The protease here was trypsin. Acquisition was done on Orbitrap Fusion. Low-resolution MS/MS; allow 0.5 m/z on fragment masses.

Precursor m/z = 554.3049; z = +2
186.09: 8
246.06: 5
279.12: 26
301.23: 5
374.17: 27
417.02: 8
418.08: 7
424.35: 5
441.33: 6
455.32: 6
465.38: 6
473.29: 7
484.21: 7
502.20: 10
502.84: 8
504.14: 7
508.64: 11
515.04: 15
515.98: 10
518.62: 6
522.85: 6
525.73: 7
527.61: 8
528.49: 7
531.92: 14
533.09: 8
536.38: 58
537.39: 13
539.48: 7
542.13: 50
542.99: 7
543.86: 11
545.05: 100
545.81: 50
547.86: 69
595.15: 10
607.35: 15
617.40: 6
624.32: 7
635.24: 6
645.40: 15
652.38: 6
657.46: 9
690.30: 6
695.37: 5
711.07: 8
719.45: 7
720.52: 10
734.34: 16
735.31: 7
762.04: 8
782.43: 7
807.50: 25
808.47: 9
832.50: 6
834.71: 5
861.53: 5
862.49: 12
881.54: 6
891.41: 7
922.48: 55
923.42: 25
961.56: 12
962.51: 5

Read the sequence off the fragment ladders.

The 2+ precursor ion, m/z 554.3049, has neutral mass 1106.595 Da.

y series | from C-terminus | start H2O + H+ (19.018):
y 536.38: +517.36 = a gap, left open
y 607.35: +70.97 = A
y 720.52: +113.17 = L/I
y 807.50: +86.98 = S
y 922.48: +114.98 = D
MH+ exceeds the last y ion by 185.12, corresponding to a gap that could be A + N, or G + K/Q

b ladder from the N-terminus, baseline proton = 1.007:
b2 186.09: +185.08 = a gap that could be A + N, or G + K/Q
b3 301.23: +115.14 = D
b 719.45: +418.22 = a gap, left open
b 832.50: +113.05 = L/I
b 961.56: +129.06 = E
MH+ less water exceeds the last b ion by 128.03, corresponding to K/Q

Joining the ladders at b 719.45 and y 536.38: 147.22 = F

Partial sequence: <185.08>DSLAFLE(K/Q). Leu and Ile weigh the same, so both are written L.

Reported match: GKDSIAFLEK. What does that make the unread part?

185.08: GK, 185.116 by calculation
Peptide mass: 1106.597 Da (calculated).

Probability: 0.99
Peak annotations: 536.38 is y4, 607.35 is y5, 720.52 is y6, 807.50 is y7, 922.48 is y8, 186.09 is b2, 301.23 is b3, 719.45 is b7, 832.50 is b8, 417.02 is b8 2+, 961.56 is b9, 484.21 is b5-NH3, 473.29 is a5, 545.05 is prec-H2O 2+, 537.39 is y4 13C, 808.47 is y7 13C, 923.42 is y8 13C, 962.51 is b9 13C